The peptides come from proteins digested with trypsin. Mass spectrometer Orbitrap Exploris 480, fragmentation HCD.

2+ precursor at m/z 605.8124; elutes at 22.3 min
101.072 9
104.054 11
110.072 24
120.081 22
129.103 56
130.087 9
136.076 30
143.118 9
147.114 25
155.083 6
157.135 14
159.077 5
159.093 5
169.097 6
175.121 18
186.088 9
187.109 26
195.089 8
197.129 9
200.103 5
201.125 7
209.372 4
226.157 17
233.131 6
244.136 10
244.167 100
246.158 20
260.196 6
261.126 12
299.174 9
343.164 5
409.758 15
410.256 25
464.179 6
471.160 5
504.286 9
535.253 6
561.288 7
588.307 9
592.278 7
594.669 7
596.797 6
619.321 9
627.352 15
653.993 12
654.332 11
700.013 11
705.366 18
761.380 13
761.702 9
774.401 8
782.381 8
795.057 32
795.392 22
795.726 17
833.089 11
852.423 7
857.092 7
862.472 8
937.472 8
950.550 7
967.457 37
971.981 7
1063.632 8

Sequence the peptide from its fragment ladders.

Precursor record: m/z 605.8124 | charge 2+ | neutral mass 1209.610 Da.

y-ion series, C-terminus onward, starting at 19.018 (water plus a proton):
y1 147.114: +128.096 = K
y2 244.167: +97.053 = P
y? 862.472: +618.305 = a gap, not read here
Going from the last y ion to the whole peptide (MH+): 348.15 = a gap, not read here

For the b series, read from the N-terminus and start from a proton (1.007):
b? 186.088: +185.081 = a gap that could be A + N, or G + Q
b? 464.179: +278.091 = a gap that could be D + Y, or F + M, or M + M(+15.99)
b? 592.278: +128.099 = K
b? 705.366: +113.088 = L/I
b? 852.423: +147.057 = F
b? 967.457: +115.034 = D
Last b ion to MH+ minus water: 225.15 = a gap that could be K + P

From b 186.088, y 862.472 and the neutral mass: 163.06 = Y
From b 464.179, y 862.472 and the neutral mass: 115.03 = D

So far the sequence reads (185.081 Da)YDKLFDPK, with masses in place of the unread parts. Read L as L or I.

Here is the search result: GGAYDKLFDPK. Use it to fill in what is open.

185.081 Da is GGA, whose residues add up to 185.080.
Its calculated mass is 1209.603 Da, and the precursor gives 1209.610.

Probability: 99%
Identified fragments: 120.081 = Imm-F | 129.103 = y1-18 | 130.087 = y1-17 | 136.076 = Imm-Y | 147.114 = y1 | 186.088 = b3 | 226.157 = y2-18 | 244.167 = y2 | 464.179 = b5 | 504.286 = int(DKLF) | 592.278 = b6 | 705.366 = b7 | 852.423 = b8 | 862.472 = y7 | 967.457 = b9